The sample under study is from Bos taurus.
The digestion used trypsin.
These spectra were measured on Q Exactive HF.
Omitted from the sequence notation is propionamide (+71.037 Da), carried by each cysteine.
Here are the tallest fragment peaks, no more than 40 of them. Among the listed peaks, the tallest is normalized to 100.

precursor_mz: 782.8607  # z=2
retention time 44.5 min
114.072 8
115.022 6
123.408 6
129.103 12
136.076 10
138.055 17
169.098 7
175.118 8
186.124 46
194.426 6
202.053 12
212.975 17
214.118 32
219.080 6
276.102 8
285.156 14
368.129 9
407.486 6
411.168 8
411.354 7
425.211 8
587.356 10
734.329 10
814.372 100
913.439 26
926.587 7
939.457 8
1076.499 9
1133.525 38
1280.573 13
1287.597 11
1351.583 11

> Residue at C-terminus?
Arginine [R].

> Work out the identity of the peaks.
175.118 = y1 +R; 425.211 = y3 +YS; 814.372 = y6 +PYE; 913.439 = y7 +V; 1076.499 = y8 +Y; 1133.525 = y9 +G; 1280.573 = y10 +M[Oxidation]; 1351.583 = y11 +A; 214.118 = b2 +NV; 285.156 = b3 +A; 1287.597 = y11-CH4SO; 186.124 = a2; 219.080 = AM[Oxidation] internal; 276.102 = AM[Oxidation]G internal; 368.129 = M[Oxidation]GY internal; 136.076 = Imm-Y

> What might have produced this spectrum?
  NVAM[Oxidation]GYVPYEYSR	confident

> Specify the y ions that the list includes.
y1, y3, y6, y7, y8, y9, y10 and y11.